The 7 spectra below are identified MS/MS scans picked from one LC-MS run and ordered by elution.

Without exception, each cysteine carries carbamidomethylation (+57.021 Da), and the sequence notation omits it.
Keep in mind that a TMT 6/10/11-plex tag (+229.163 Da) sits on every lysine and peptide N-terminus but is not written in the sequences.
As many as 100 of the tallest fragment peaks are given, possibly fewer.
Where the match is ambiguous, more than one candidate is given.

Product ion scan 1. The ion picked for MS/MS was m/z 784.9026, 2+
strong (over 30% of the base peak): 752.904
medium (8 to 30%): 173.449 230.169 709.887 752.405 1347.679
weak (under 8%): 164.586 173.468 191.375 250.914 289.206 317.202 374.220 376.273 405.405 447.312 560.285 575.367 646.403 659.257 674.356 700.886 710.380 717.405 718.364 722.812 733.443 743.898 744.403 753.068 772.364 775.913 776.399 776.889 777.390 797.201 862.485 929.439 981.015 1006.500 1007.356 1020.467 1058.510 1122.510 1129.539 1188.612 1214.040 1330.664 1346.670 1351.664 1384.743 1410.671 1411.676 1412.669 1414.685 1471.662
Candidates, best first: {"SGGEM(ox)ESAQAK": 0.90}
Chemical formula: C58[13C]8H111N15[15N]2O24S
Fragment ions: 376.273 y1; 447.312 y2; 575.367 y3; 646.403 y4; 733.443 y5; 862.485 y6; 317.202 b1; 374.220 b2; 560.285 b4; 1122.510 b9; 772.364 b6-CH4SO; 289.206 a1; 752.904 parent-CH4SO^2+; 775.913 parent-H2O^2+; 776.399 parent-NH3^2+; 230.169 whole tag

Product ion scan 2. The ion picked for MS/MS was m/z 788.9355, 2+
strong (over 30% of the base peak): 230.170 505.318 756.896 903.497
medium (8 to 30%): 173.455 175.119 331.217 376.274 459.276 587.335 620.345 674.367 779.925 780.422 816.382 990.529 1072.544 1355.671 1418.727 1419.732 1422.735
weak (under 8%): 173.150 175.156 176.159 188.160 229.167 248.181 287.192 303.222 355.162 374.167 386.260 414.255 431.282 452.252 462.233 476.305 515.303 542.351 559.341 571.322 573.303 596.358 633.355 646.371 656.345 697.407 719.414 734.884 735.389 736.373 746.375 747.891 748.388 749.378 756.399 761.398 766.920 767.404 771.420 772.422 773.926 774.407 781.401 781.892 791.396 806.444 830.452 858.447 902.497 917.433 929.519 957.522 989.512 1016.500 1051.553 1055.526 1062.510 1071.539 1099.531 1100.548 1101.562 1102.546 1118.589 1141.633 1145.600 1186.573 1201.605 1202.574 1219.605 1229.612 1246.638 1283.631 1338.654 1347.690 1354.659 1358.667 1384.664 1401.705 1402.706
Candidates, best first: {"TQQSPSVDEK": 0.99}
Chemical formula: C61[13C]8H115N15[15N]2O24
Fragment ions: 376.274 y1; 505.318 y2; 620.345 y3; 719.414 y4; 806.444 y5; 903.497 y6; 452.252 y6^2+; 990.529 y7; 1118.589 y8; 1246.638 y9; 331.217 b1; 459.276 b2; 587.335 b3; 674.367 b4; 771.420 b5; 858.447 b6; 957.522 b7; 1072.544 b8; 1101.562 y8-NH3; 1229.612 y9-NH3; 1055.526 b8-NH3; 303.222 a1; 431.282 a2; 559.341 a3; 646.371 a4; 830.452 a6; 929.519 a7; 779.925 parent-H2O^2+; 780.422 parent-NH3^2+; 230.170 whole tag

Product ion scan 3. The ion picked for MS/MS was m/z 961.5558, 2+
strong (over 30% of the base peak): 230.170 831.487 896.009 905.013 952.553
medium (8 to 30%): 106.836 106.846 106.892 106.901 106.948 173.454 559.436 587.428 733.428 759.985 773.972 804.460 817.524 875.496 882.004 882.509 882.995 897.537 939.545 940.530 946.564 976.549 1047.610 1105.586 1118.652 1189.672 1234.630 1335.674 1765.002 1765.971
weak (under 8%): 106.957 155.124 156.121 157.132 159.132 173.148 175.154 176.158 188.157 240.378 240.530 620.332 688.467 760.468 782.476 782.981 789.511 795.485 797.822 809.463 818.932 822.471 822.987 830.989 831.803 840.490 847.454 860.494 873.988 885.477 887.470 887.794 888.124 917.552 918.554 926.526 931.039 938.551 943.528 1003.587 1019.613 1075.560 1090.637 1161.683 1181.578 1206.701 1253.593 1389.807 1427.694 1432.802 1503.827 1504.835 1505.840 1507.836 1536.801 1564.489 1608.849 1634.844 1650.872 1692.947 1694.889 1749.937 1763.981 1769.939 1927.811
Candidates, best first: {"KTEETAAKDEL": 0.99}
Chemical formula: C75[13C]12H147N16[15N]3O28
Fragment ions: 733.428 y4; 804.460 y5; 875.496 y6; 976.549 y7; 1105.586 y8; 1234.630 y9; 1335.674 y10; 587.428 b1; 688.467 b2; 817.524 b3; 946.564 b4; 1047.610 b5; 1118.652 b6; 1189.672 b7; 773.972 b8^2+; 831.487 b9^2+; 896.009 b10^2+; 822.471 b9-H2O^2+; 822.987 b9-NH3^2+; 559.436 a1; 789.511 a3; 1019.613 a5; 1161.683 a7; 952.553 parent-H2O^2+; 230.170 whole tag

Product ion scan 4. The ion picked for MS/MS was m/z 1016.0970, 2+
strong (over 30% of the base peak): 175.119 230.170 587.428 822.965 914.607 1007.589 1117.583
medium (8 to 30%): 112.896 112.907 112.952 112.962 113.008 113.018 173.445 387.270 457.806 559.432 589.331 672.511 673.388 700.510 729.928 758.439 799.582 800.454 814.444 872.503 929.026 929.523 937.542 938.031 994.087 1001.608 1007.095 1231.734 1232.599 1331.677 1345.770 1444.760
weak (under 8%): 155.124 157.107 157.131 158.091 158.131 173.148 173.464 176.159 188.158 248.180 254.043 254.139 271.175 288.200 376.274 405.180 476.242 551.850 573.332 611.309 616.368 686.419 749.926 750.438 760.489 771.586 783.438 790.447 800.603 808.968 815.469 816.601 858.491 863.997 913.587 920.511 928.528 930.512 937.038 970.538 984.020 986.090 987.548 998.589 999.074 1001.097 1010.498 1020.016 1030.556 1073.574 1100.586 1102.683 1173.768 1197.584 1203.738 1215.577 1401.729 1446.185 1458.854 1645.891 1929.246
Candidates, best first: {"KIVDSTENLGEVLR": 0.99}
Chemical formula: C83[13C]8H157N21[15N]2O28
Fragment ions: 175.119 y1; 288.200 y2; 387.270 y3; 573.332 y5; 686.419 y6; 800.454 y7; 1030.556 y9; 1117.583 y10; 1232.599 y11; 1331.677 y12; 1444.760 y13; 587.428 b1; 700.510 b2; 799.582 b3; 914.607 b4; 1102.683 b6; 1231.734 b7; 616.368 b7^2+; 1345.770 b8; 673.388 b8^2+; 1458.854 b9; 729.928 b9^2+; 758.439 b10^2+; 822.965 b11^2+; 872.503 b12^2+; 929.026 b13^2+; 157.107 y1-H2O; 158.091 y1-NH3; 271.175 y2-NH3; 783.438 y7-NH3; 1215.577 y11-NH3; 749.926 b10-NH3^2+; 814.444 b11-NH3^2+; 920.511 b13-NH3^2+; 559.432 a1; 672.511 a2; 771.586 a3; 1203.738 a7; 1007.095 parent-H2O^2+; 1007.589 parent-NH3^2+; 230.170 whole tag; 929.523 b13^2+ isotope

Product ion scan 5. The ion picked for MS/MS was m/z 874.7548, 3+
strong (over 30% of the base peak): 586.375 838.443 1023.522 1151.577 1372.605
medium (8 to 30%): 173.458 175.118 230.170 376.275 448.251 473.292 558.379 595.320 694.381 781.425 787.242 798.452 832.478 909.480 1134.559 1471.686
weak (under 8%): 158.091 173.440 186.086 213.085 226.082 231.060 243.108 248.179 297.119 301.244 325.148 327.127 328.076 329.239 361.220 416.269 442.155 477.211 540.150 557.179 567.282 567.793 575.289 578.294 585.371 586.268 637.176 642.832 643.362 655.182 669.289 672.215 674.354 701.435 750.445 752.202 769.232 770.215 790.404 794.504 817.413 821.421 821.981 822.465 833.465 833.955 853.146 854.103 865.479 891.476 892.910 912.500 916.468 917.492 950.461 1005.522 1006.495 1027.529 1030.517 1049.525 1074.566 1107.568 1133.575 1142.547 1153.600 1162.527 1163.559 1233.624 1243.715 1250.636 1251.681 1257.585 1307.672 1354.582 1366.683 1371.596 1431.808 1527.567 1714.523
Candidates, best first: {"VSGLPDNDDDDVQNAGSVFSSVR": 0.99}
Chemical formula: C106[13C]4H173N30[15N]O43
Fragment ions: 175.118 y1; 361.220 y3; 448.251 y4; 595.320 y5; 694.381 y6; 781.425 y7; 838.443 y8; 909.480 y9; 1023.522 y10; 1151.577 y11; 1250.636 y12; 329.239 b1; 416.269 b2; 473.292 b3; 586.375 b4; 798.452 b6; 912.500 b7; 1027.529 b8; 1142.547 b9; 1257.585 b10; 1372.605 b11; 1471.686 b12; 158.091 y1-NH3; 578.294 y5-NH3; 821.421 y8-NH3; 891.476 y9-H2O; 1005.522 y10-H2O; 1006.495 y10-NH3; 1133.575 y11-H2O; 1134.559 y11-NH3; 567.282 y11-H2O^2+; 1233.624 y12-NH3; 1354.582 b11-H2O; 301.244 a1; 558.379 a4; 186.086 NA internal; 213.085 PD internal; 231.060 DD internal; 243.108 QN internal; 327.127 PDN internal; 442.155 PDND internal; 557.179 PDNDD internal; 672.215 PDNDDD internal; 230.170 whole tag

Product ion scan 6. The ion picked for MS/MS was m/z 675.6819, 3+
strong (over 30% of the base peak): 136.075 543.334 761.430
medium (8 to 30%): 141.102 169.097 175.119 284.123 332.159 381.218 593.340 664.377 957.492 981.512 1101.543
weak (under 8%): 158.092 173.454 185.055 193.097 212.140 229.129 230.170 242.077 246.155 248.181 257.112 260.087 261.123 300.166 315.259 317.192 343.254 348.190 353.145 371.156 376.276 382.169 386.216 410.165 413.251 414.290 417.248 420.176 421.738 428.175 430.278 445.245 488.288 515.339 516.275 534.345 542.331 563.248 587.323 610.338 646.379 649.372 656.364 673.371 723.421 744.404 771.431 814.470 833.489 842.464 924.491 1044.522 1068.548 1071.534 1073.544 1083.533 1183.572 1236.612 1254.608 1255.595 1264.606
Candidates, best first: {"LAEMPADSGYPAYLAAR": 0.99}
Chemical formula: C88[13C]4H142N21[15N]O27S
Fragment ions: 175.119 y1; 246.155 y2; 317.192 y3; 430.278 y4; 593.340 y5; 664.377 y6; 761.430 y7; 381.218 y7^2+; 924.491 y8; 981.512 y9; 1068.548 y10; 1183.572 y11; 1254.608 y12; 343.254 b1; 414.290 b2; 543.334 b3; 771.431 b5; 842.464 b6; 957.492 b7; 1044.522 b8; 1101.543 b9; 1264.606 b10; 158.092 y1-NH3; 229.129 y2-NH3; 300.166 y3-NH3; 413.251 y4-NH3; 744.404 y7-NH3; 656.364 b4-H2O; 1083.533 b9-H2O; 315.259 a1; 515.339 a3; 814.470 a6; 1073.544 a9; 1236.612 a10; 141.102 PA-CO internal; 169.097 PA internal; 242.077 DSG-H2O internal; 260.087 DSG internal; 261.123 YP internal; 284.123 PAD internal; 332.159 YPA internal; 348.190 AYL internal; 371.156 PADS internal; 428.175 PADSG internal; 445.245 PAYL internal; 136.075 Imm-Y; 230.170 whole tag

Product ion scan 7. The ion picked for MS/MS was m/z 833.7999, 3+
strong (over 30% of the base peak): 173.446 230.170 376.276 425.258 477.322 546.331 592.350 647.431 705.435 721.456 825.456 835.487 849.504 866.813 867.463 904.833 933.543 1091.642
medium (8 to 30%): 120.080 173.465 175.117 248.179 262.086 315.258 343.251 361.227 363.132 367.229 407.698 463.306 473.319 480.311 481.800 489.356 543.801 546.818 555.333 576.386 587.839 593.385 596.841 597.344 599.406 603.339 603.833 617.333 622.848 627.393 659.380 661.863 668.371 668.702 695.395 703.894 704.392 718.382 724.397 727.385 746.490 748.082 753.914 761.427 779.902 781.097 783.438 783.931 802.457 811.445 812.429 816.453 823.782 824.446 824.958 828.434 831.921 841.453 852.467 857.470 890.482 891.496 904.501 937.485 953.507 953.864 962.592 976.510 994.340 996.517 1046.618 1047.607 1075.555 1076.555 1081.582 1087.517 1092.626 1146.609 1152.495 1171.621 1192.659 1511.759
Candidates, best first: {"HILQQLETM(ox)NIVELDTK": 0.99}
Chemical formula: C104[13C]8H189N25[15N]2O34S
Fragment ions: 376.276 y1; 477.322 y2; 592.350 y3; 705.435 y4; 933.543 y6; 1046.618 y7; 367.229 b1; 480.311 b2; 721.456 b4; 361.227 b4^2+; 849.504 b5; 425.258 b5^2+; 962.592 b6; 481.800 b6^2+; 1091.642 b7; 546.331 b7^2+; 596.841 b8^2+; 727.385 b10^2+; 783.931 b11^2+; 816.453 y5-H2O; 587.839 b8-H2O^2+; 661.863 b9-NH3^2+; 718.382 b10-H2O^2+; 824.446 b12-H2O^2+; 824.958 b12-NH3^2+; 363.132 TM(ox)N internal; 230.170 whole tag; 597.344 b8^2+ isotope; 825.456 b12-NH3^2+ isotope

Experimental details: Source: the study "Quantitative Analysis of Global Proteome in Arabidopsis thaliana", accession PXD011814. The analysed material came from Arabidopsis thaliana. Liquid nitrogen grinding, urea lysis, TCA precipitation, trypsin digestion, TMT 6-plex labelling, high pH RP-HPLC into 18 fractions, nanoLC-MS/MS on Q Exactive with EASY-nLC 1000. Recorded for this sample: material: seedling. The peptides result from digestion with trypsin. Acquisition details: instrument Q Exactive, fragmentation HCD.